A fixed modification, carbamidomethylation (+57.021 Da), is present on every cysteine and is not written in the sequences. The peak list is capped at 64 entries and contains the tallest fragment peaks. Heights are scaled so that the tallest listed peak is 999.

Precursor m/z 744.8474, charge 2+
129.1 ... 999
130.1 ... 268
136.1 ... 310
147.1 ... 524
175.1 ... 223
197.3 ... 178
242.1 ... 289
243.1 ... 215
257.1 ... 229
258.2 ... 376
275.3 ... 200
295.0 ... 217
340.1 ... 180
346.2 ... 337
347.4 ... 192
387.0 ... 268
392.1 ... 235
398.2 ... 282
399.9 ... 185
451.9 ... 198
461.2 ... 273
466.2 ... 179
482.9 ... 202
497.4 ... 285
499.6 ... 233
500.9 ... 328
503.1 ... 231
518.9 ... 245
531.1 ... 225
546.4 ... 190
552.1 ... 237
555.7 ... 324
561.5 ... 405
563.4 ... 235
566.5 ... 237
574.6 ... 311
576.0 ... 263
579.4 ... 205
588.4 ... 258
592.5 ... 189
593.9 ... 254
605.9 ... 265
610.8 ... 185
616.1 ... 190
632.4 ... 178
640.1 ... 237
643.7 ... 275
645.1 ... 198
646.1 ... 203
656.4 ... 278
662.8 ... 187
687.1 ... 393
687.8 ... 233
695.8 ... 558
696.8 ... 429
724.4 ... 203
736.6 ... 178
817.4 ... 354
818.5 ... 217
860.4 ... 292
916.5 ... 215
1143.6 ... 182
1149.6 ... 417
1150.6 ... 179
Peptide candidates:
1) KIS[Phospho]GYGNDLDAQK (prob. 0.99)
Mods: phosphorylation on S3; Precursor error: +9.7 ppm; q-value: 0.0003; Protein: Eisosome protein 1 (EIS1, Q05050); Location: 582-594; Protein's organism: Saccharomyces cerevisiae; Observed mass: 1487.680 Da
Peak labels: 129.1 (y1-H2O+) | 136.1 (immonium Y) | 147.1 (y1+) | 242.1 (b2+) | 257.1 (y2-H2O+) | 346.2 (y3+) | 392.1 (b3-NH3+) | 461.2 (y4+) | 466.2 (b4+) | 588.4 (b6-H3PO4+) | 695.8 (parent-H3PO4++) | 817.4 (b8-H3PO4+) | 818.5 (b8-H3PO4+ M+1) | 860.4 (y8+) | 1143.6 (b10+) | 1149.6 (y11-H3PO4+) | 1150.6 (y11-H3PO4+ M+1)

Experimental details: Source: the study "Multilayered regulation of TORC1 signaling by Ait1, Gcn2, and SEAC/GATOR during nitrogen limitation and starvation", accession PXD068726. The sample derives from Saccharomyces cerevisiae. The enzyme used for digestion was trypsin. The data come from Orbitrap Fusion Lumos. MS2 resolution: low (0.5 m/z tolerance).